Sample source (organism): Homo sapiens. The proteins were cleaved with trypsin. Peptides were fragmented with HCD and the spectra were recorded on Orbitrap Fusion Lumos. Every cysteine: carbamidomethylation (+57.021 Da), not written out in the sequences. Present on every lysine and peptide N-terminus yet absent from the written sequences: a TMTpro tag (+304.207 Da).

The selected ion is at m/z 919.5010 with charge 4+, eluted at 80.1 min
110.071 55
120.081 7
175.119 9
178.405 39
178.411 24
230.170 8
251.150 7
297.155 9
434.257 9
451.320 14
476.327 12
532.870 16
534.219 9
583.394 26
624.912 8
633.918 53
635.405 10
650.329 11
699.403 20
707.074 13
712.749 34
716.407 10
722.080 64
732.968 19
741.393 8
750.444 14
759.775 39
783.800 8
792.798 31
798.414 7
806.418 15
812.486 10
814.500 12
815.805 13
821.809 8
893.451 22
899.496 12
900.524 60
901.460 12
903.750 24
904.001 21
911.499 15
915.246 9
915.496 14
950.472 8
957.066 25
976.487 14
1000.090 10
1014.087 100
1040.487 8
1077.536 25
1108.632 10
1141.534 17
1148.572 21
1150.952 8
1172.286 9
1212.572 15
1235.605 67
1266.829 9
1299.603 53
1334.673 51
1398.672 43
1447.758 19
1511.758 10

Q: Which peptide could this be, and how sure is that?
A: TLKLTTPTYGDLNHLVSATM[+15.9949]SGVTTCLR - near certain

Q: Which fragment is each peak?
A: 175.119 (y1); 650.329 (y5); 806.418 (y7); 893.451 (y8); 1040.487 (y9); 1141.534 (y10); 1212.572 (y11); 1299.603 (y12); 1398.672 (y13); 1511.758 (y14); 476.327 (b3^2); 532.870 (b4^2); 583.394 (b5^2); 1266.829 (b6); 633.918 (b6^2); 732.968 (b8^2); 814.500 (b9^2); 900.524 (b11^2); 957.066 (b12^2); 1014.087 (b13^2); 722.080 (b14^3); 759.775 (b15^3); 792.798 (b16^3); 821.809 (b17^3); 976.487 (y9-CH4SO); 1077.536 (y10-CH4SO); 1148.572 (y11-CH4SO); 1235.605 (y12-CH4SO); 1334.673 (y13-CH4SO); 1447.758 (y14-CH4SO); 624.912 (b6-H2O^2); 915.246 (parent-NH3^4); 251.150 (internal-HL); 534.219 (internal-PTYGD); 110.071 (Imm-H); 915.496 (parent-NH3^4 iso1)

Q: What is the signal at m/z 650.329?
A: That's y5 at m/z 650.329, in other words the last 5 residues (TTCLR), charge 1+.

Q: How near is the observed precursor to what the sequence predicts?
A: The error is +2.2 ppm relative to the theoretical m/z of 919.4990.

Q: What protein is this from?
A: Tubulin beta-4A chain (TUBB4A, P04350), residues 214 to 241; it is shared, with other genes numbering 4.

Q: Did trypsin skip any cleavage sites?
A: 1, located after K3.